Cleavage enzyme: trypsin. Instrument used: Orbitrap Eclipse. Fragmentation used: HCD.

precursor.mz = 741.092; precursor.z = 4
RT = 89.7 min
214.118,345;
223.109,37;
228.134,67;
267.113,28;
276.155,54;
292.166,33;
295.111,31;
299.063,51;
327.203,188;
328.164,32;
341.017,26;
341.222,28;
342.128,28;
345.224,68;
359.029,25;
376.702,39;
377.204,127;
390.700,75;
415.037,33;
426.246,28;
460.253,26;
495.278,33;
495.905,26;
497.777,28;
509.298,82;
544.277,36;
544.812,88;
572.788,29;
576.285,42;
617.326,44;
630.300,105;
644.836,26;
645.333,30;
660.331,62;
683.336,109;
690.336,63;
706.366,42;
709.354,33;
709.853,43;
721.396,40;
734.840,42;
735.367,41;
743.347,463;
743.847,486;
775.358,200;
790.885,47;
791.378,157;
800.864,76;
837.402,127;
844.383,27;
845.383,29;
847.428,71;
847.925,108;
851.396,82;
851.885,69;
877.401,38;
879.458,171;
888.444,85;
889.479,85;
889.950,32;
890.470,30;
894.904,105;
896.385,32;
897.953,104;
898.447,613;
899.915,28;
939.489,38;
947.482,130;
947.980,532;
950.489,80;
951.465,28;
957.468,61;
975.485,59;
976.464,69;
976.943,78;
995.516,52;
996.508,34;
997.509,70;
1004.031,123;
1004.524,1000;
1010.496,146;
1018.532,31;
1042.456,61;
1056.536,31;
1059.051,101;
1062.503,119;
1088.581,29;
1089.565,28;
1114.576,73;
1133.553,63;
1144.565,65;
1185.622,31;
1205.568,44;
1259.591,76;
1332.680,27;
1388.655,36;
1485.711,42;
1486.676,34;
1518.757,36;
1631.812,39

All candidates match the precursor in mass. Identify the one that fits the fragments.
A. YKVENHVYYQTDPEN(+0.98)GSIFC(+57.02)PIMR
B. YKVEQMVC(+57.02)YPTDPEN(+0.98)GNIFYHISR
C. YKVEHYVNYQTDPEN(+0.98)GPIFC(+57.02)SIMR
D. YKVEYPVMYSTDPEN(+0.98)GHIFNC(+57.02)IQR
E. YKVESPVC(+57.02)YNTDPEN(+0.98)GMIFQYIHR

Final answer: D, YKVEYPVMYSTDPEN(+0.98)GHIFNC(+57.02)IQR.

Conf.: 99%
Fragment ions:
y12^2+ M+1: 743.847
y12^2+: 743.347
b7: 879.458
b8: 1010.496
y6: 837.402
b5: 683.336
y10^2+: 630.300
y15^2+: 894.904
y14^2+: 851.396
y7: 950.489
y13^2+: 800.864
y10: 1259.591
b6^2+: 390.700
b14^2+: 851.885
y9: 1144.565
y5: 690.336
y4: 576.285
y12-NH3^2+: 734.840
y12: 1485.711
y11: 1388.655
y8^2+: 544.277
b2: 292.166
y9^2+: 572.788
DPE internal: 342.128
y12^3+: 495.905